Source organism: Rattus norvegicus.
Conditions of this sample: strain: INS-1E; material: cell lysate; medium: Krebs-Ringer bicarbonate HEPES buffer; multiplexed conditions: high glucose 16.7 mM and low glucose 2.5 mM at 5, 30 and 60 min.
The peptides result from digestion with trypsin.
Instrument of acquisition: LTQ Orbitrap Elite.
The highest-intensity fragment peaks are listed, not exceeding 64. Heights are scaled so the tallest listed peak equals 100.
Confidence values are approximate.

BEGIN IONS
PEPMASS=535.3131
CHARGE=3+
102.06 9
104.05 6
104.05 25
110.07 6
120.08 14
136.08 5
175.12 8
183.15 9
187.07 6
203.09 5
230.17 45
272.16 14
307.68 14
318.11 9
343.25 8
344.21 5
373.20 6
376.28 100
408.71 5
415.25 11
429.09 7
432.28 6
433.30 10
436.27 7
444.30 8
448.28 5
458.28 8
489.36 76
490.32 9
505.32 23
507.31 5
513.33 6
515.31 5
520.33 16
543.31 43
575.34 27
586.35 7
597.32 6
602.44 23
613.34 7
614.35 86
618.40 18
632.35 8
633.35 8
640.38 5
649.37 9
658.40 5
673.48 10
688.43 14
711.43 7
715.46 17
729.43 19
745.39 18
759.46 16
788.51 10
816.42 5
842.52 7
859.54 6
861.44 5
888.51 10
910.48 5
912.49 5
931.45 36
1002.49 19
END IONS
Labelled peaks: 104.05 imm M; 187.07 internal AD; 203.09 internal AM; 230.17 intact tag; 318.11 internal MAD; 344.21 b(1); 376.28 y(1); 415.25 b(2); 489.36 y(2); 515.31 a(3); 543.31 b(3); 586.35 a(4); 597.32 b(4)-NH3; 602.44 y(3); 614.35 b(4); 673.48 y(4); 745.39 b(5); 788.51 y(5); 816.42 b(6); 842.52 y(6)-NH3; 859.54 y(6); 931.45 b(7); 1002.49 b(8)
Putative peptide: [+229.1629]-NAQAMADALLK[+229.1629]
ID confidence: 99%
Modifications: a TMT 6/10/11-plex tag on the N-terminus and a TMT 6/10/11-plex tag on K11 | Chemical formula: C64[13C]8H124N16[15N]2O20S | Error: +0.4 ppm | Matched intensity: 58% | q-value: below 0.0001 | Source protein: Serine hydroxymethyltransferase (Shmt2, A6HQW0) | Protein's organism: Rattus norvegicus | Order taken from the database: none